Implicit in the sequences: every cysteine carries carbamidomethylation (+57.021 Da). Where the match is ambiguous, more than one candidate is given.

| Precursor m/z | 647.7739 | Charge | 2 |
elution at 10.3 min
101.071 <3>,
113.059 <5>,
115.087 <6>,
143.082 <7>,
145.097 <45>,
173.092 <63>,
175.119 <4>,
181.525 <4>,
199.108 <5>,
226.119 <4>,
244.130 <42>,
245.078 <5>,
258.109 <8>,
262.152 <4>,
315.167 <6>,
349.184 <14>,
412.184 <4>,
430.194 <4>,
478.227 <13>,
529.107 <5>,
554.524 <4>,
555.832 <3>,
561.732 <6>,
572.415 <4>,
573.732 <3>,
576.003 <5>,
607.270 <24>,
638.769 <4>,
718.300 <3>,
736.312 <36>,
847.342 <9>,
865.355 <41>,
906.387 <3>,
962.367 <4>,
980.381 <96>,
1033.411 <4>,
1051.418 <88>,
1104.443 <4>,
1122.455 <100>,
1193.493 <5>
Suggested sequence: TAAADEEEESSR
Estimated confidence: very strong
Formula: C49H79N15O26
Precursor error: +0.9 ppm
Bonds covered: 11 of 11
Taxon: Toxoplasma gondii
Neutral mass: 1293.533 Da
Order not fixed by the main ion series: none
Labelled peaks: internal AA-CO (115.087); internal AA (143.082); a2 (145.097); b2 (173.092); y1 (175.119); b3-H2O (226.119); b3 (244.130); internal DE (245.078); internal AAD (258.109); y2 (262.152); b4 (315.167); y3 (349.184); b5-H2O (412.184); b5 (430.194); y4 (478.227); y10++ (561.732); y5 (607.270); precursor-H2O++ (638.769); y6-H2O (718.300); y6 (736.312); y7-H2O (847.342); y7 (865.355); y8-H2O (962.367); y8 (980.381); y9 (1051.418); y10-H2O (1104.443); y10 (1122.455); y11 (1193.493)

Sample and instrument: Sample from Toxoplasma gondii ME49. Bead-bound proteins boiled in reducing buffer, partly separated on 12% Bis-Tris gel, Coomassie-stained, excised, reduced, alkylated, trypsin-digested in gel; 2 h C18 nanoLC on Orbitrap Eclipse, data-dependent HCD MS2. Experimental condition: strain: ME49; extract: in-gel tryptic digest. Proteins were subjected to digestion with trypsin. Spectrometer: Orbitrap Eclipse.